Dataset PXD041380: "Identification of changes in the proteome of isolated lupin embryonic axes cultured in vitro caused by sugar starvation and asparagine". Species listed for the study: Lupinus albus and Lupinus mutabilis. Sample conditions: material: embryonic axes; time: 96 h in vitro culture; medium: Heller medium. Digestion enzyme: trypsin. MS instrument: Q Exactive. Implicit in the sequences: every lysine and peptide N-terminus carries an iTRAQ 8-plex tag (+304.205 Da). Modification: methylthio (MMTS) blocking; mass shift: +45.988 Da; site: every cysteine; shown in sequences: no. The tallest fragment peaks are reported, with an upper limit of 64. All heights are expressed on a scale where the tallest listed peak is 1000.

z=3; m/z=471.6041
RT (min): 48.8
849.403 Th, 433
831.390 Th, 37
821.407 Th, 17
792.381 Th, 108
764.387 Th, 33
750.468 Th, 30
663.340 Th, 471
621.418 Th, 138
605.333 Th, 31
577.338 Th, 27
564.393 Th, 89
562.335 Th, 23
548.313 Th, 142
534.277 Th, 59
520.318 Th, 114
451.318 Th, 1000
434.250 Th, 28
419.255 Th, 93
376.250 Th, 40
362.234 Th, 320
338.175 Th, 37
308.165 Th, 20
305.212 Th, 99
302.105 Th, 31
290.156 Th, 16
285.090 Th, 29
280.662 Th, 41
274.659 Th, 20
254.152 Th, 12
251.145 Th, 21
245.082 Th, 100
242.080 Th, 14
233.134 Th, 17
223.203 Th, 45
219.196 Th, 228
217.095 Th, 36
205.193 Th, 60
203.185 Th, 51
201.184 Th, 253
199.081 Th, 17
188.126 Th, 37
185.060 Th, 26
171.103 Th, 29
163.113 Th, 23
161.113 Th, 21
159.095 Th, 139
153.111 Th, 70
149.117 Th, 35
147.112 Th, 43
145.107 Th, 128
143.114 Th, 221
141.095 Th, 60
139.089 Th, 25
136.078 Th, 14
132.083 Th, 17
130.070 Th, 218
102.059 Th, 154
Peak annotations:
y1+ 451.318
b3+ 663.340
b5+ 849.403
b1+ 362.234
b2+ 548.313
y3+ 621.418
a2+ 520.318
b4+ 792.381
intact tag 305.212
b5-H2O+ 831.390
a4+ 764.387
y4+ 750.468
a5+ 821.407
Rank 1: GWDEGIK
Probability: 99%
Other contenders: none
Precursor error: -1.1 ppm | Matched intensity: 52% | Cleavages seen: 6 of 6 | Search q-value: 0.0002 | Measured neutral mass: 1411.790 Da